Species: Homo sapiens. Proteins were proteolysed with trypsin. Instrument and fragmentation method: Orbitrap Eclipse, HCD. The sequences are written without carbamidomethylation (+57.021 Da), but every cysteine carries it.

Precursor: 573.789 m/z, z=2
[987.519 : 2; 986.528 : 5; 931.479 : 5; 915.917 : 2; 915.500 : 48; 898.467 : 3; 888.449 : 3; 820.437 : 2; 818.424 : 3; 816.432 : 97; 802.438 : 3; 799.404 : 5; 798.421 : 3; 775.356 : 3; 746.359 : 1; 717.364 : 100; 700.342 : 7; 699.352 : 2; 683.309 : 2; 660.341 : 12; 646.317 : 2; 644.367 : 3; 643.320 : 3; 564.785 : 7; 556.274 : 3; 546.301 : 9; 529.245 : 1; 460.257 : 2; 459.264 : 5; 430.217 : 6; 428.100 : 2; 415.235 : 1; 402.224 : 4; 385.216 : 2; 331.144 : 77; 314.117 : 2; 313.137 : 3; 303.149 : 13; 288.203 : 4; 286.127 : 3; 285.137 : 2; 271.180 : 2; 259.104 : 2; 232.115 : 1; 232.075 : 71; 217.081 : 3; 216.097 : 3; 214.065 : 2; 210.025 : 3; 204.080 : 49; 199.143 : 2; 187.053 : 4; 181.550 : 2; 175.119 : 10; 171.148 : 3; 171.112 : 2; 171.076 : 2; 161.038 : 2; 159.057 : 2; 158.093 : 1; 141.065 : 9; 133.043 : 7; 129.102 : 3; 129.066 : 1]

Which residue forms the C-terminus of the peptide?
Residue: arginine (R).

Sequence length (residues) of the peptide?
A total of 11 residues.

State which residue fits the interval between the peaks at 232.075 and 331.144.
gap=99.069; residue=valine (V); residue mass=99.068

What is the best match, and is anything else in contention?
CAVVGNSGNLR (high, 99%)

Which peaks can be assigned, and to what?
a1 at 133.043; y1-NH3 at 158.093; internal-AV at 171.112; internal-VV-CO at 171.148; y1 at 175.119; internal-VV at 199.143; a2 at 204.080; b2-H2O at 214.065; b2 at 232.075; internal-GNS at 259.104; y2 at 288.203; a3 at 303.149; b3 at 331.144; y3-NH3 at 385.216; y4 at 459.264; y5 at 546.301; prec-H2O²⁺ at 564.785; y6-NH3 at 643.320; y6 at 660.341; y7-H2O at 699.352; y7-NH3 at 700.342; y7 at 717.364; y8-H2O at 798.421; y8-NH3 at 799.404; y8 at 816.432; y9-NH3 at 898.467; y9 at 915.500; y10 at 986.528

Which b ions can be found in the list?
b2 and b3.

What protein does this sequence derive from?
CMP-N-acetylneuraminate-beta-galactosamide-alpha-2,3-sialyltransferase 1 (ST3GAL1, Q11201), residues 142 to 152 (shared; other genes: 1).